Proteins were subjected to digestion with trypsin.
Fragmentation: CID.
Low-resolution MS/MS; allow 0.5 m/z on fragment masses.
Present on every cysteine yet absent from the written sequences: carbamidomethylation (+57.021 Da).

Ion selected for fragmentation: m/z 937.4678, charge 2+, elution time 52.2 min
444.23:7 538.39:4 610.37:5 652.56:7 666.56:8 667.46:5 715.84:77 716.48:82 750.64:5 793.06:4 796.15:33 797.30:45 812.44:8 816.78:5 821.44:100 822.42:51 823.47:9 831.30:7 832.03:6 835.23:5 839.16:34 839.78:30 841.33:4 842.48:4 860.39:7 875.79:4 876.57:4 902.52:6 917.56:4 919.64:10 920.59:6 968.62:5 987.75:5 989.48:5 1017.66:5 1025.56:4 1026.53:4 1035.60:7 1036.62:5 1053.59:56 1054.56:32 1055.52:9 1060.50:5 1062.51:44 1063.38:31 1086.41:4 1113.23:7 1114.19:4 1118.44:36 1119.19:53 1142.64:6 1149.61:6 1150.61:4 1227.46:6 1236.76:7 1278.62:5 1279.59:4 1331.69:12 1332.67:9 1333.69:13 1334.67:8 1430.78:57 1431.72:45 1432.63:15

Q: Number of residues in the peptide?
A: 17 residues long.

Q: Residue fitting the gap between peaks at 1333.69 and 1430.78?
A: They sit 97.09 apart, and that matches proline (P) (residue mass 97.05).

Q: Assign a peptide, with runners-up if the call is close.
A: VLACPPSSGAIPWFESR (high, 99%)

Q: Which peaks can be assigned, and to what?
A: 444.23 b4, 538.39 y4, 610.37 a6, 715.84 y13^2, 796.15 y14^2, 812.44 b8, 821.44 y6, 822.42 y6+i, 917.56 y7-17, 1025.56 a11, 1035.60 b11-18, 1036.62 b11-18+i, 1053.59 b11, 1054.56 b11+i, 1062.51 y9, 1063.38 y9+i, 1149.61 y10, 1150.61 b12, 1236.76 y11, 1333.69 y12, 1334.67 y12+i, 1430.78 y13, 1431.72 y13+i

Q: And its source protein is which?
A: Pherophorin domain-containing protein (CHLRE_16g693300v5, A0A2K3CSG0), residues 255 to 271.

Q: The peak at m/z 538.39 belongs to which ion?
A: The annotation at m/z 538.39 is y4, which stands for the last 4 residues (FESR), charge 1+.

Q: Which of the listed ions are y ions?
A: y4, y6, y9, y10, y11, y12, y13 and y14.

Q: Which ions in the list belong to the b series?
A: b4, b8, b11 and b12.